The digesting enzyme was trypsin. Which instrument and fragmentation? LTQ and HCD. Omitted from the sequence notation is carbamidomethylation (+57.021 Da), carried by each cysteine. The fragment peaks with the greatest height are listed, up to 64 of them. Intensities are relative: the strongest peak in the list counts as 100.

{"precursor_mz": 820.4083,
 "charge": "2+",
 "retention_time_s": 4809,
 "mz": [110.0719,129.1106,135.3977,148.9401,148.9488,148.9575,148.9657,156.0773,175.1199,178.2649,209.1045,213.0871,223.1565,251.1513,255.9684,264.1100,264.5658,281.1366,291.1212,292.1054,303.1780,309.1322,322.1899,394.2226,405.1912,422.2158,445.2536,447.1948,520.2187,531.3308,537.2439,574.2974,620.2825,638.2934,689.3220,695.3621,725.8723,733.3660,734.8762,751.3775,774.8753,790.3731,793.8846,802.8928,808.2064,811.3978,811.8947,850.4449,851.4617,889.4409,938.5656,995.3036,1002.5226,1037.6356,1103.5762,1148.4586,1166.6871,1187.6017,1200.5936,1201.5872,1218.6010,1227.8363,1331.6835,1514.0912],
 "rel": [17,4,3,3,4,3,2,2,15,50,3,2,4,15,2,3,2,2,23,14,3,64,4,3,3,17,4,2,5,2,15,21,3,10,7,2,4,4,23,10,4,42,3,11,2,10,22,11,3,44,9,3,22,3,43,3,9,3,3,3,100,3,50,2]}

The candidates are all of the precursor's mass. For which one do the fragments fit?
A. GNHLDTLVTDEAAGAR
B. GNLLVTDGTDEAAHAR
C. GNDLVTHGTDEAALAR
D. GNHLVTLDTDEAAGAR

A. Looking at matched b and y ions, we get 18 for A, 2 for B, 2 for C and 12 for D.

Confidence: 99%
Marked peaks: 110.0719 [H immonium], 175.1199 [y1], 223.1565 [internal-HL-CO], 251.1513 [internal-HL], 281.1366 [a3], 291.1212 [b3-H2O], 292.1054 [b3-NH3], 303.1780 [y3], 309.1322 [b3], 394.2226 [a4], 405.1912 [b4-NH3], 422.2158 [b4], 445.2536 [y5], 520.2187 [b5-NH3], 537.2439 [b5], 574.2974 [y6], 620.2825 [b6-H2O], 638.2934 [b6], 689.3220 [y7], 725.8723 [y14-H2O^2+], 733.3660 [b7-H2O], 734.8762 [y14^2+], 751.3775 [b7], 790.3731 [y8], 811.3978 [precursor-H2O^2+], 811.8947 [precursor-NH3^2+], 850.4449 [b8], 889.4409 [y9], 1002.5226 [y10], 1103.5762 [y11], 1200.5936 [y12-H2O], 1201.5872 [y12-H2O isotope], 1218.6010 [y12], 1331.6835 [y13]